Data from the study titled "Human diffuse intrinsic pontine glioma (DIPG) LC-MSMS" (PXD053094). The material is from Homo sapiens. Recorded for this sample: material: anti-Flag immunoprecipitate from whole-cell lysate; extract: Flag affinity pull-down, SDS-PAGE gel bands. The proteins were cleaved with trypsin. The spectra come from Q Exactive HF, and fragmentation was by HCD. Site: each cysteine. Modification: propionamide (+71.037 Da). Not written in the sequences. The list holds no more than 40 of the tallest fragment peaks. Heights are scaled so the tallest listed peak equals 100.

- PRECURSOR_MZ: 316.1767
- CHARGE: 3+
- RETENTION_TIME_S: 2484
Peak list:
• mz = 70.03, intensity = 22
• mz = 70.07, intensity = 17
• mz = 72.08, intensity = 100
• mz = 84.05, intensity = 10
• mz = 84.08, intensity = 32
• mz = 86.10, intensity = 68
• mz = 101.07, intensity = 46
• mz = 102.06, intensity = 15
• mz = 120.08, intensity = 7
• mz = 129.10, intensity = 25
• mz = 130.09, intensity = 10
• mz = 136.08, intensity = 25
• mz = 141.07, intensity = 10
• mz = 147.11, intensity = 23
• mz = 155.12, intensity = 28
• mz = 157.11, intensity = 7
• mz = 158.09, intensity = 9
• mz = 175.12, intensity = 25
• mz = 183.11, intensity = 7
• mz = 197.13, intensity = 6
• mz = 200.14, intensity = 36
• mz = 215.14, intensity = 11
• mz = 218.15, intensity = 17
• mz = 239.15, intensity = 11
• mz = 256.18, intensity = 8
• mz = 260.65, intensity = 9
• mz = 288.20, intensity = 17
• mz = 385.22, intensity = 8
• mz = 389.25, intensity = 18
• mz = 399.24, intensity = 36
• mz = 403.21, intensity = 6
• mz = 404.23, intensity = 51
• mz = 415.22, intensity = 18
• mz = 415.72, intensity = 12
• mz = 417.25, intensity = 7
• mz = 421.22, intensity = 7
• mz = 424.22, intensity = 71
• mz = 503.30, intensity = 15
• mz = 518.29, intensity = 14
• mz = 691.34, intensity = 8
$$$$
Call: VREYE(-h2o)LR
Match confidence: medium, 70%
Other contenders: VRE(-h2o)YELR - very low, 15%
The peaks do not settle the modification site.
Protein: Large ribosomal subunit protein uL5 (RPL11, P62913); Location: 89-95
Peak assignments (top candidate): immonium V (72.08), immonium E-H2O (84.05), immonium L/I (86.10), immonium E (102.06), immonium Y (136.08), y1-H2O (157.11), y1-NH3 (158.09), y1 (175.12), b2-NH3 (239.15), b2 (256.18), y2 (288.20), b3 (385.22), y3 (399.24), y6-H2O++ (415.22), y6-NH3++ (415.72), y6++ (424.22), y5 (691.34)